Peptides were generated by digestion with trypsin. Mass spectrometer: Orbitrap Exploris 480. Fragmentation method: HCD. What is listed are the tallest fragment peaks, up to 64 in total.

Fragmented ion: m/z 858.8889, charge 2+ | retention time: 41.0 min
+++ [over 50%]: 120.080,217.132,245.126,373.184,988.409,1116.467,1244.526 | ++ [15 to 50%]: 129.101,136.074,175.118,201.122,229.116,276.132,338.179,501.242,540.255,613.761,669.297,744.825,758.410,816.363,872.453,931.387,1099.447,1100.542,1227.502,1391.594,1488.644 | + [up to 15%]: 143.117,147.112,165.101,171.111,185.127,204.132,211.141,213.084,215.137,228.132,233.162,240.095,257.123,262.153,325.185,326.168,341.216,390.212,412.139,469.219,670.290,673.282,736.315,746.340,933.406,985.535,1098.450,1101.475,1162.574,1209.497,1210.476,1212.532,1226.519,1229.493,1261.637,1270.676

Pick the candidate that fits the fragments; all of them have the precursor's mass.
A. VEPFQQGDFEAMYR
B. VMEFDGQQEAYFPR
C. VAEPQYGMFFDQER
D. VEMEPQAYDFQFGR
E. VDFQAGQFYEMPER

Choose A, VEPFQQGDFEAMYR. b and y ions matched to peaks: 15 for A, 1 for B, 2 for C, 4 for D and 2 for E.

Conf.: almost certain, 99%
Peak labels: 120.080 imm F; 136.074 imm Y; 175.118 y1; 201.122 a2; 217.132 int(PF-CO); 229.116 b2; 245.126 int(PF); 257.123 int(QQ); 276.132 int(FQ); 326.168 b3; 338.179 y2; 373.184 int(PFQ); 469.219 y3; 501.242 int(PFQQ); 540.255 y4; 613.761 y10-H2O++; 669.297 y5; 736.315 y12-NH3++; 744.825 y12++; 816.363 y6; 931.387 y7; 988.409 y8; 1098.450 y9-H2O; 1099.447 y9-NH3; 1116.467 y9; 1226.519 y10-H2O; 1227.502 y10-NH3; 1244.526 y10; 1391.594 y11; 1488.644 y12